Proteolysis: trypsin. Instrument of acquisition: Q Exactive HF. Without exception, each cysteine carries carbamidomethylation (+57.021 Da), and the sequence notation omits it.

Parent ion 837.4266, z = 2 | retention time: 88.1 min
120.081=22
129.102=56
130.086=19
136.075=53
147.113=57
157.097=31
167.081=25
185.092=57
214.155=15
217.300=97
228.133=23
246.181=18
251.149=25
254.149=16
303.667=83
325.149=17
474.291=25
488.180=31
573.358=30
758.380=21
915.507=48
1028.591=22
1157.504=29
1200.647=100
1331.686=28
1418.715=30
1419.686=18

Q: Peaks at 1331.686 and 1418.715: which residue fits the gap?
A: Between the peaks lies a gap of 87.029, matching serine (S), for which the residue mass is 87.032.

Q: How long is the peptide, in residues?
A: The peptide is 16 residues long.

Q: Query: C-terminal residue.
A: Lysine [K].

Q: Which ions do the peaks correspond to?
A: 129.102: y1-H2O, 130.086: y1-NH3, 147.113: y1, 157.097: internal SP-CO, 167.081: internal SP-H2O, 185.092: internal SP, 228.133: a3, 246.181: y2, 325.149: b4-H2O, 474.291: y4, 488.180: internal PSMGD, 573.358: y5, 758.380: y14(2+), 915.507: y8, 1028.591: y9, 1200.647: y11, 1331.686: y12, 1418.715: y13

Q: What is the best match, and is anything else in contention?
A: ASPSMGDINLDVDIVK (confident)